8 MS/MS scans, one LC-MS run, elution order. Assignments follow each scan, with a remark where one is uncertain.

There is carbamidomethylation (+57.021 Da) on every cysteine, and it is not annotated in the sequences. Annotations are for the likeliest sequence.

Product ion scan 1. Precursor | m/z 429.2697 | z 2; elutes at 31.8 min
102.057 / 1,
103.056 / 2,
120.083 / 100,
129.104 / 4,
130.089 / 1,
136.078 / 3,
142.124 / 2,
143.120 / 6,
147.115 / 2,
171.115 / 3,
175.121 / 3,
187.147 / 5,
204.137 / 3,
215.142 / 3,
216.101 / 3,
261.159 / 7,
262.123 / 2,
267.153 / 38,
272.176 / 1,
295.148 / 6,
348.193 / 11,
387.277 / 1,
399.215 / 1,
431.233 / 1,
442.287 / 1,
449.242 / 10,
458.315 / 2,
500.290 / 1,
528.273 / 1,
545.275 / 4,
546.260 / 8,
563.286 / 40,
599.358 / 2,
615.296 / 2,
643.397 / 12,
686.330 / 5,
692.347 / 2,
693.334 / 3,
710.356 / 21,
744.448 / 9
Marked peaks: y1 = 175.12 | y3 = 387.28 | y4 = 458.32 | y6 = 643.40 | y7 = 744.45 | b2 = 215.14 | a2 = 187.15
Rank 1: ITGQAIVR
Probability correct: 90%
Next best: none in contention
Modified residues: none | Calculated monoisotopic mass: 856.5131 Da | Precursor mass error: +13.7 ppm | Intensity explained: 11% | Bond coverage: 5 of 7 | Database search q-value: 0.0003 | Organism: Carnobacterium maltaromaticum | Stretches of unproven order: G3-Q4, I6-V7
Further peaks fit a co-eluting peptide: FFNTSGGK (2+), giving y1 = 147.12 | y2 = 204.14 | y3 = 261.16 | b2 = 295.15 | y4 = 348.19 | y5 = 449.24 | y6 = 563.29 | y7 = 710.36

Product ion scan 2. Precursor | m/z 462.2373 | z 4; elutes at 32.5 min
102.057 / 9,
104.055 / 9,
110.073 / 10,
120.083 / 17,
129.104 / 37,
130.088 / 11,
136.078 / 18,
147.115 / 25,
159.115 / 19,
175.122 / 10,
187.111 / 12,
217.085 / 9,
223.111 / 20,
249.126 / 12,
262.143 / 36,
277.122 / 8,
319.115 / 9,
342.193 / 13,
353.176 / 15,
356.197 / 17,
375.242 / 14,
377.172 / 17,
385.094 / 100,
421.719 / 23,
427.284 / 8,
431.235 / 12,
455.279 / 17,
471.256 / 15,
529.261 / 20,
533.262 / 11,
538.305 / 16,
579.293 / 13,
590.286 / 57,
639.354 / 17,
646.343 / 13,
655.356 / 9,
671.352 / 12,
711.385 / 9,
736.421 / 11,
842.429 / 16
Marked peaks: y1 = 147.12 | y2 = 262.14 | y3 = 377.17 | y5 = 533.26 | y6 = 590.29 | b7 = 711.39 | b7²⁺ = 356.20 | b8 = 842.43 | b8²⁺ = 421.72 | b9²⁺ = 471.26 | b11²⁺ = 579.29 | y1-H2O = 129.10 | y1-NH3 = 130.09 | y7-H2O = 671.35 | M immonium = 104.06 | H immonium = 110.07
Rank 1: KTTHTAAMVTDVGGVDDK
Probability correct: 99%
Next best: none in contention
Modified residues: none | Calculated monoisotopic mass: 1844.8938 Da | Precursor mass error: +14.2 ppm | Intensity explained: 44% | Bond coverage: 9 of 17 | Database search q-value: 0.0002 | Organism: Carnobacterium maltaromaticum | Stretches of unproven order: K1-A7, T10-D11, G14-V15

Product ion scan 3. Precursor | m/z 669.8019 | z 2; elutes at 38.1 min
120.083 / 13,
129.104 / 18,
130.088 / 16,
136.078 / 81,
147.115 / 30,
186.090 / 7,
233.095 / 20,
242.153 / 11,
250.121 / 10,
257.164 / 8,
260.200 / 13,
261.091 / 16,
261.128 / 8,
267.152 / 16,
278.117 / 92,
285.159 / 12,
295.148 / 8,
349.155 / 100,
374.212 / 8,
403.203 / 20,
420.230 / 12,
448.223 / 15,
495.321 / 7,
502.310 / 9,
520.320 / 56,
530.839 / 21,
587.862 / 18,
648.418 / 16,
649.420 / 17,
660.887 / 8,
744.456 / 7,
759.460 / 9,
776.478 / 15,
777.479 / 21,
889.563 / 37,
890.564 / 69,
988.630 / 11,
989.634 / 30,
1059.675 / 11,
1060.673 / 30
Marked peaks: b2 = 295.15 | a2 = 267.15 | F immonium = 120.08 | Y immonium = 136.08
Rank 1: FFEQYSQM[+15.9949]SR
Probability correct: 60%
Next best: something else (prob. 40%)

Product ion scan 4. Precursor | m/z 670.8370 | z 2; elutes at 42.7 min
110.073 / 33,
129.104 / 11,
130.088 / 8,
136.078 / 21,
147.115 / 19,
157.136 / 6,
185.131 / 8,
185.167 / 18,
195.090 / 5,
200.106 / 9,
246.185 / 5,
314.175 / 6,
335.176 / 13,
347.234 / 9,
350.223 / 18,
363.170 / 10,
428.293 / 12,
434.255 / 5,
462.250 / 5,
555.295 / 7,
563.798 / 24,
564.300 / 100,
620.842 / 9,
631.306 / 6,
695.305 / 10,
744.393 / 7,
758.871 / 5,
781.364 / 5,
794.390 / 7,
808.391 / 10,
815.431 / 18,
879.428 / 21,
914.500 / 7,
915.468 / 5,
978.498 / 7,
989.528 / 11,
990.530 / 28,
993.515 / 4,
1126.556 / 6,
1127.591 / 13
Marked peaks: y5 = 695.31 | y6 = 808.39 | y7 = 879.43 | y8 = 978.50 | b3 = 200.11 | b4 = 363.17 | y5-CH4SO = 631.31 | y6-CH4SO = 744.39 | y7-CH4SO = 815.43 | y8-CH4SO = 914.50 | a4 = 335.18 | Y immonium = 136.08
Rank 1: AGAYVALMNQM[+15.9949]R
Probability correct: 45%
Next best: AGAYVALM[+15.9949]NQMR (prob. 45%)
Organism: Carnobacterium maltaromaticum

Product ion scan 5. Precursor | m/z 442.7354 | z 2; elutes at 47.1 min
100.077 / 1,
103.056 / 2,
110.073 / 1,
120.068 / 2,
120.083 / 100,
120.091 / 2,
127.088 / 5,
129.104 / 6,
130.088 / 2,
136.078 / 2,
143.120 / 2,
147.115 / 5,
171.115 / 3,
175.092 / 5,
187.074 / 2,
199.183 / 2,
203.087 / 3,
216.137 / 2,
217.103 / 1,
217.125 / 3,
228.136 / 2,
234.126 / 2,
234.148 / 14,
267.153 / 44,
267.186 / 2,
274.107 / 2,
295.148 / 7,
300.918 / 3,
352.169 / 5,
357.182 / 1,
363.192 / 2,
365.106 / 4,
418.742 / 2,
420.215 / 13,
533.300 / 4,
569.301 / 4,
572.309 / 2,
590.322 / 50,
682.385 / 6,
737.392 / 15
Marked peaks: y1 = 147.12 | y2 = 234.15 | y3 = 363.19 | y4 = 420.22 | y5 = 533.30 | y5²⁺ = 267.15 | y6 = 590.32 | y7 = 737.39 | b2 = 295.15 | b3 = 352.17 | y1-H2O = 129.10 | y1-NH3 = 130.09 | y2-H2O = 216.14 | y6-H2O = 572.31 | internal GI-CO = 143.12 | internal GI = 171.12 | internal GE = 187.07 | internal GIG = 228.14 | internal GES = 274.11 | internal GIGE = 357.18 | F immonium = 120.08
Rank 1: FFGIGESK
Probability correct: 99%
Next best: none in contention
Modified residues: none | Calculated monoisotopic mass: 883.4440 Da | Precursor mass error: +13.9 ppm | Intensity explained: 85% | Bond coverage: 7 of 7 | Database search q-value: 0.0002 | Organism: Carnobacterium maltaromaticum | Stretches of unproven order: none

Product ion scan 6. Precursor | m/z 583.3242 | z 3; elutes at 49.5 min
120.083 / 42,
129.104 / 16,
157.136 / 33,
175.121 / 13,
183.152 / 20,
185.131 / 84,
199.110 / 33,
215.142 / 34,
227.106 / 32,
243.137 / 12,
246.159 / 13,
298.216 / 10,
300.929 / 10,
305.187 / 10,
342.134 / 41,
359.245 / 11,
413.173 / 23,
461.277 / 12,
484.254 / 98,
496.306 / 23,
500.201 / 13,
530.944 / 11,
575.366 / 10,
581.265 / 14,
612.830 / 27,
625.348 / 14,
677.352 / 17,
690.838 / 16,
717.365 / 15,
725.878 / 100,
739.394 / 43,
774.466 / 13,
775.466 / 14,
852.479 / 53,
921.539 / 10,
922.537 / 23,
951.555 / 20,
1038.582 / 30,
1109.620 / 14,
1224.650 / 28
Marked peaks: y1 = 175.12 | y2 = 246.16 | y3 = 359.25 | y4 = 496.31 | y5 = 625.35 | y6 = 739.39 | y7 = 852.48 | y8 = 951.56 | y9 = 1038.58 | y10 = 1109.62 | y11 = 1224.65 | y11²⁺ = 612.83 | y12²⁺ = 677.35 | y13²⁺ = 725.88 | y13³⁺ = 484.25 | b2 = 185.13 | b3 = 298.22 | y13-NH3²⁺ = 717.37 | a2 = 157.14 | internal PE-CO = 199.11 | internal PE = 227.11 | internal PED = 342.13 | internal PEDA = 413.17
Rank 1: LAIPEDASVLNEHLAR
Probability correct: 99%
Next best: none in contention
Modified residues: none | Calculated monoisotopic mass: 1746.9264 Da | Precursor mass error: +13.9 ppm | Intensity explained: 73% | Bond coverage: 14 of 15 | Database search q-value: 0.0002 | Organism: Carnobacterium maltaromaticum | Stretches of unproven order: L1-A2

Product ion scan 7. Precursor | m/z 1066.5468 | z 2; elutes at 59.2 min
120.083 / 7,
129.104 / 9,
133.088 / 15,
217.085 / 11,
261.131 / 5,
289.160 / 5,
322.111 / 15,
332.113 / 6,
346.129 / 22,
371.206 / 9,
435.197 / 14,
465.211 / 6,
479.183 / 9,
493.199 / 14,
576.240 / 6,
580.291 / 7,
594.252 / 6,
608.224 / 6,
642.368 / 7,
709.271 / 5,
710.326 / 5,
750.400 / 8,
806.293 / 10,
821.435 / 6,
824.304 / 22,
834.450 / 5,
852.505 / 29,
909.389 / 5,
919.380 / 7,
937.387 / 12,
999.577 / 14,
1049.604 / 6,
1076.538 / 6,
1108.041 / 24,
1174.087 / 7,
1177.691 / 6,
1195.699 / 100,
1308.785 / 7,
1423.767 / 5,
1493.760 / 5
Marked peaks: y3 = 371.21 | y6 = 642.37 | y8 = 852.51 | y9 = 999.58 | y11 = 1195.70 | y12 = 1308.79 | b2 = 217.09 | b3 = 346.13 | b4 = 493.20 | b5 = 594.25 | b6 = 709.27 | b7 = 824.30 | b8 = 937.39 | y1-H2O = 129.10 | y11-H2O = 1177.69 | b5-H2O = 576.24 | b7-H2O = 806.29 | b8-H2O = 919.38 | a8 = 909.39 | internal TDD = 332.11 | internal FTDD = 479.18 | F immonium = 120.08
Rank 1: TDEFTDDIPVFPISAISHK
Probability correct: 99%
Next best: none in contention
Modified residues: none | Calculated monoisotopic mass: 2131.0474 Da | Precursor mass error: +14.9 ppm | Intensity explained: 68% | Bond coverage: 11 of 18 | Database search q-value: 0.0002 | Organism: Carnobacterium maltaromaticum | Stretches of unproven order: T1-D2, P9-V10, P12-I13, S14-I16, S17-K19

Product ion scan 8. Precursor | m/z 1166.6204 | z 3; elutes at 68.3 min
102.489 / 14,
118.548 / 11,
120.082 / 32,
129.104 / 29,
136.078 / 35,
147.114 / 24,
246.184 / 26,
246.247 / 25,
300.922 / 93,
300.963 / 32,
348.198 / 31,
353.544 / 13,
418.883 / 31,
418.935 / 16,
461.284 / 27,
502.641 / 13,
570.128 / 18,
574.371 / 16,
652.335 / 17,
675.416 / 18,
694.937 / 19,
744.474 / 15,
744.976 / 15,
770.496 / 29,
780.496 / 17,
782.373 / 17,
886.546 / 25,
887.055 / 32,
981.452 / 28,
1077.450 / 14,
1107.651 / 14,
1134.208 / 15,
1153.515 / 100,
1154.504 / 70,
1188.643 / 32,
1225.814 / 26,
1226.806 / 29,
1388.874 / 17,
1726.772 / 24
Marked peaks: y1 = 147.11 | y2 = 246.18 | y5 = 652.34 | y8 = 981.45 | y10 = 1153.52 | y15 = 1726.77 | b3 = 348.20 | b4 = 461.28 | b5 = 574.37 | b6 = 675.42 | b11 = 1225.81 | b12 = 1388.87 | b12²⁺ = 694.94 | b13²⁺ = 744.47 | b16²⁺ = 886.55 | y1-H2O = 129.10 | b7-H2O = 770.50 | F immonium = 120.08 | Y immonium = 136.08 | b13²⁺ iso1 = 744.98 | b16²⁺ iso1 = 887.06
Rank 1: SLFLLTIKPVLYVANVSEDEIGDAEENEYVK
Probability correct: 90%
Next best: none in contention
Modified residues: none | Calculated monoisotopic mass: 3496.7865 Da | Precursor mass error: +15.1 ppm | Intensity explained: 55% | Bond coverage: 13 of 30 | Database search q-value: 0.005 | Organism: Carnobacterium maltaromaticum | Stretches of unproven order: S1-F3, I7-L11, A14-V16, S17-I21, G22-D23, A24-E26, N27-Y29

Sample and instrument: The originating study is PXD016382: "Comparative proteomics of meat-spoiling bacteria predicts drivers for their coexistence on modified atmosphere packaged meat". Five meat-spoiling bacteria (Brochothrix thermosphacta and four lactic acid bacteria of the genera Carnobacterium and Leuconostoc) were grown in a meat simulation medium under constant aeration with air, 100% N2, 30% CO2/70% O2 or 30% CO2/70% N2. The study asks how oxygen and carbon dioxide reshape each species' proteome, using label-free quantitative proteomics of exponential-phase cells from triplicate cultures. Digestion protease: trypsin. How were the spectra acquired? On Q Exactive HF-X, using HCD.